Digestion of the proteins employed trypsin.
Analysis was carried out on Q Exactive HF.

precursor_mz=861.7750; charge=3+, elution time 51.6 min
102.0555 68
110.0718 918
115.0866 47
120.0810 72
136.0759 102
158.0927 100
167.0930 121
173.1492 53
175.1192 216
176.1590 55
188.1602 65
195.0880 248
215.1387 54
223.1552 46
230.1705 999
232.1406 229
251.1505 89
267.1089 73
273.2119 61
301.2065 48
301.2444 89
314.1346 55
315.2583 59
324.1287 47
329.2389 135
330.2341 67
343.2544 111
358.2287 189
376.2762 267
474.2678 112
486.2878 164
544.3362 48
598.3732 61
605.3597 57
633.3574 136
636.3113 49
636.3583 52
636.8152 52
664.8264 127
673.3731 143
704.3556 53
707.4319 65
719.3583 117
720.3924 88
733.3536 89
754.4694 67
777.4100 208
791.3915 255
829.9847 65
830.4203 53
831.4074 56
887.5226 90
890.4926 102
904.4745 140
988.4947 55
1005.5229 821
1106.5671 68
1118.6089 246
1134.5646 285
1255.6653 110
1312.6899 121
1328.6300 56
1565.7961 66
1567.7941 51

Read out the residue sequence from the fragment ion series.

For the precursor at m/z 861.7750 in charge state 3+, the neutral mass is 2582.303 Da.

y series (read from the C-terminus; start 19.018, water plus a proton):
y1 175.1192: +156.1014 = R
y2 232.1406: +57.0214 = G
y4 474.2678: +242.1272 = a gap that fits E + L/I (order open)
y6 704.3556: +230.0878 = a gap that fits E + T (order open)
y7 791.3915: +87.0359 = S
y8 904.4745: +113.0830 = L/I
y10 1118.6089: +214.1344 = a gap that fits L/I + T (order open)
y11 1255.6653: +137.0564 = H
y12 1312.6899: +57.0246 = G
Delta (MH+ - last y): 1270.62 = a stretch of undetermined residues

The b-ion series, read from the N-terminus, with a start of 1.007 (one proton):
b1 358.2287: +357.2214 = Q with the terminal +229.16
b2 486.2878: +128.0591 = Q
b3 633.3574: +147.0696 = F
b4 720.3924: +87.0350 = S
b5 777.4100: +57.0176 = G
b6 890.4926: +113.0826 = L/I
b7 1005.5229: +115.0303 = D
b8 1134.5646: +129.0417 = E

From b 1134.5646, y 1312.6899 and the neutral mass: 137.06 = H

The steps fix (tmt)-QQFSGLDEHGH[gap 214.1344]LS[gap 230.0878][gap 242.1272]GR, where a mass stands for residues that they leave open. Leu and Ile weigh the same, so both are written L.

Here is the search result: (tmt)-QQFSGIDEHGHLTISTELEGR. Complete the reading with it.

LT accounts for the 214.1344 gap (calc. 214.132).
TE accounts for the 230.0878 gap (calc. 230.090).
LE accounts for the 242.1272 gap (calc. 242.127).
Calculated mass 2582.293 Da; observed 2582.303 Da.

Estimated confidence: 0.99
Matched peaks:
ion	m/z
cleaved tag	230.1705
immonium H	110.0718
b7	1005.5229
b8	1134.5646
y7	791.3915
internal HG	195.0880
y10	1118.6089
y2	232.1406
y1	175.1192
b5	777.4100
b1	358.2287
b2	486.2878
y8	904.4745
b3	633.3574
b10^2+	664.8264
y12	1312.6899
internal HG-CO	167.0930
y4	474.2678
y11	1255.6653
b6	890.4926
y1-NH3	158.0927
b11^2+	733.3536
internal HL	251.1505
b4	720.3924
internal EH	267.1089
immonium F	120.0810
a8	1106.5671
immonium E	102.0555
a1	330.2341
a3	605.3597
b7-NH3	988.4947
internal LT	215.1387
y6	704.3556
b9^2+ 13C	636.8152
b9^2+	636.3113
internal EHG	324.1287
internal HL-CO	223.1552